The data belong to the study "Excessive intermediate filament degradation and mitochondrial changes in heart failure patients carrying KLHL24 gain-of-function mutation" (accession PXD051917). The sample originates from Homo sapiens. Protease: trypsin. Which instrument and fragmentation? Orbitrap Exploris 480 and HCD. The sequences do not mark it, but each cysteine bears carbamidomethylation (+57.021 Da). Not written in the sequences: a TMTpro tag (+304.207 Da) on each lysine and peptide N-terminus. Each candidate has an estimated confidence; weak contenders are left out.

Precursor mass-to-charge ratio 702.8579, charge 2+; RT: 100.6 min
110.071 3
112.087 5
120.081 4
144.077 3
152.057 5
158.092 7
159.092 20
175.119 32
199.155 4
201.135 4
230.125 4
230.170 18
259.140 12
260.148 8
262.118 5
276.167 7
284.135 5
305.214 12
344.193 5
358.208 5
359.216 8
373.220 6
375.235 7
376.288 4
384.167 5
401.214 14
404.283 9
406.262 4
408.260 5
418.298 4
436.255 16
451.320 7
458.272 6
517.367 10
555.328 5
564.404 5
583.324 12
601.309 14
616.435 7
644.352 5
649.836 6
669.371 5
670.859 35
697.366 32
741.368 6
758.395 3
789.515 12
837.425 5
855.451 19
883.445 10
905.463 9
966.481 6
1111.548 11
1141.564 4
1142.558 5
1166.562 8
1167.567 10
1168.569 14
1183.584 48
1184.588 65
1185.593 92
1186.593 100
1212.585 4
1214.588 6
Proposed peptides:
  MFNWM[+15.9949]VTR, 99%
Calculated monoisotopic mass: 1403.7015 Da | Precursor mass error: -0.1 ppm | Matched intensity: 35% | Bonds covered: 7 of 7 | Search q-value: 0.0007 | Order not fixed by the main ion series: none
Identified fragments:
Imm-R-NH3	112.09
Imm-F	120.08
y(1)-NH3	158.09
Imm-W	159.09
y(1)	175.12
y(2)-NH3	259.14
y(2)	276.17
intact tag	305.21
y(3)-NH3	358.21
y(3)	375.24
a(1)	408.26
b(1)	436.26
y(4)-CH4SO	458.27
a(2)	555.33
b(2)	583.32
y(5)-CH4SO	644.35
a(3)	669.37
p-CH4SO^2+	670.86
b(3)	697.37
y(6)-CH4SO	758.40
a(4)	855.45
b(4)	883.45
y(7)-CH4SO	905.46
b(5)-CH4SO	966.48
b(6)-H2O	1111.55
b(7)-H2O	1212.59